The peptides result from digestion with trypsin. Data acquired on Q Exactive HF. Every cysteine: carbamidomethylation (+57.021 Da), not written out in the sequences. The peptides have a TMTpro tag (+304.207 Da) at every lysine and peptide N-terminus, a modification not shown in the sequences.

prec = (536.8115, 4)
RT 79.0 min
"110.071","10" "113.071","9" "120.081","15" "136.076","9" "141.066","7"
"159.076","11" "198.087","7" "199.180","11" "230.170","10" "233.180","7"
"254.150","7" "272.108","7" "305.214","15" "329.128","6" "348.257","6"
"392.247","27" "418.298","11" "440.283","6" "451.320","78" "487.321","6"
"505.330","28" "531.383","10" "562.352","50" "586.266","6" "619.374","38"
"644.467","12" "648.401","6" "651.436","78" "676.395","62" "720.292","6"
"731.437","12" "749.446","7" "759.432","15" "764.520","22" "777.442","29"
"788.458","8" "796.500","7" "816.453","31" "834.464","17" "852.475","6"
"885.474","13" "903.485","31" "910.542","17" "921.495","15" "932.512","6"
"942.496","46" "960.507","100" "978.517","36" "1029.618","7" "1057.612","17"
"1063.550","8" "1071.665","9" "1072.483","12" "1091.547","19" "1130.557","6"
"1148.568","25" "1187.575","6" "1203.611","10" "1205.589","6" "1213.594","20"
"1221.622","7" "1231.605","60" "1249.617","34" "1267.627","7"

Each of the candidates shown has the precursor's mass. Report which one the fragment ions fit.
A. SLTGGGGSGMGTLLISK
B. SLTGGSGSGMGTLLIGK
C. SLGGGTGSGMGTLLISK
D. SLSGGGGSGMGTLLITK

Option C.

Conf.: 99%
Fragment matches: 141.07 int GT-H2O | 159.08 int GT | 305.21 cleaved tag | 392.25 b1 | 451.32 y1 | 487.32 b2-H2O | 505.33 b2 | 562.35 b3 | 619.37 b4 | 648.40 a5 | 651.44 y3 | 676.40 b5 | 749.45 a6 | 759.43 b6-H2O | 764.52 y4 | 777.44 b6 | 816.45 b7-H2O | 834.46 b7 | 903.49 b8-H2O | 921.50 b8 | 960.51 b9-H2O | 978.52 b9 | 1091.55 b10-H2O | 1148.57 b11-H2O | 1249.62 b12-H2O | 1267.63 b12